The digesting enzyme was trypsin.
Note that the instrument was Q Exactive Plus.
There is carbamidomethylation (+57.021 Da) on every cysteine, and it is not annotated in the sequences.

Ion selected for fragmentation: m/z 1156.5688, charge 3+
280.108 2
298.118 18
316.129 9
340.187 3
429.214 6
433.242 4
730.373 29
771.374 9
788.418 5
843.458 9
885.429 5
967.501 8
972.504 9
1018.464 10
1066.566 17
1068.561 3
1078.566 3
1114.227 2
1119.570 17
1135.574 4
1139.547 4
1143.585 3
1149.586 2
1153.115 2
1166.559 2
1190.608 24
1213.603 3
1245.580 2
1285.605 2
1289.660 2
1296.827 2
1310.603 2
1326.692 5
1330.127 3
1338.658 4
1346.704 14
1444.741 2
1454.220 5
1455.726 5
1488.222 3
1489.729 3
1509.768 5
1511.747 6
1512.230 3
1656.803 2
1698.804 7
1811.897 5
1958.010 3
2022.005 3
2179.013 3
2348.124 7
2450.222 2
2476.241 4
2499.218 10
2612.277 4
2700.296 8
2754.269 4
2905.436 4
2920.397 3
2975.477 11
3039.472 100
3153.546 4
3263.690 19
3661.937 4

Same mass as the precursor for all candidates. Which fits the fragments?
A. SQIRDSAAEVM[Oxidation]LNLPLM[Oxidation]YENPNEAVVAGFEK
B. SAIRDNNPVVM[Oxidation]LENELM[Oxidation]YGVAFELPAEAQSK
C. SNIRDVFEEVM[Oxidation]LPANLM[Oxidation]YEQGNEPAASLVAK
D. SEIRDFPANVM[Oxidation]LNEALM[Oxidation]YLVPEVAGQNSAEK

Option B. Totals of matched b and y ions: 0 for A, 20 for B, 1 for C and 1 for D.

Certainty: high
Ions assigned: y7+ (730.373), y11+ (1190.608), y10+ (1119.570), b10+ (1066.566), y13+ (1346.704), y8+ (843.458), y9+ (972.504), b7+ (771.374), b9+ (967.501), b15+ (1698.804), b12+ (1326.692), b13+ (1455.726), y14+ (1509.768), b16+ (1811.897), y26-H2O++ (1454.220), b20++ (1139.547), y4+ (433.242), internal ELP (340.187), b19+ (2179.013), b11+ (1213.603), b21-NH3++ (1166.559), y12+ (1289.660), y15+ (1656.803)